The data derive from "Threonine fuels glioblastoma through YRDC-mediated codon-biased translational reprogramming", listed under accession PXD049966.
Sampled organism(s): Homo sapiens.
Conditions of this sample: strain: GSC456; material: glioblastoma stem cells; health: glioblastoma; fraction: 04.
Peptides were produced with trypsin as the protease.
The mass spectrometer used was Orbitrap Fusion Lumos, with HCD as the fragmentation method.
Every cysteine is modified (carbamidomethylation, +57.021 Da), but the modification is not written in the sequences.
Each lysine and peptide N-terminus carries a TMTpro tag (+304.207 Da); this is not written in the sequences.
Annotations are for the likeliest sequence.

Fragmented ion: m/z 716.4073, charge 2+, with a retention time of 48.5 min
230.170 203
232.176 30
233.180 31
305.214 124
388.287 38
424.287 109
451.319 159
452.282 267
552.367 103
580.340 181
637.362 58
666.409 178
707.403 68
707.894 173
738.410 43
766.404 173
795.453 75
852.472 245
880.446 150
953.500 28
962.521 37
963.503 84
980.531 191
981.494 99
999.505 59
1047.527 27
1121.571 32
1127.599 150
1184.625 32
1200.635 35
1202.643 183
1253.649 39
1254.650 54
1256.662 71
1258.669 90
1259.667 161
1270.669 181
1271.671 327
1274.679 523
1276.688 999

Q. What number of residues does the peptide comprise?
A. 7 residues long.

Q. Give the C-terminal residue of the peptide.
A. Lysine, written K.

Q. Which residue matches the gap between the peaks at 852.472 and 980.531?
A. Measured gap 128.059 versus residue mass 128.059: a match to glutamine (Q).

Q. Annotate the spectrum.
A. 305.214 is whole tag | 424.287 is a_1 | 451.319 is y_1 | 452.282 is b_1 | 552.367 is y_2 | 580.340 is b_2 | 637.362 is b_3 | 666.409 is y_3 | 707.403 is prec-H2O 2+ | 707.894 is prec-NH3 2+ | 738.410 is a_4 | 766.404 is b_4 | 795.453 is y_4 | 852.472 is y_5 | 880.446 is b_5 | 953.500 is a_6 | 962.521 is y_6-H2O | 980.531 is y_6 | 981.494 is b_6

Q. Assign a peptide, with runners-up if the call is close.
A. FQGENTK, secure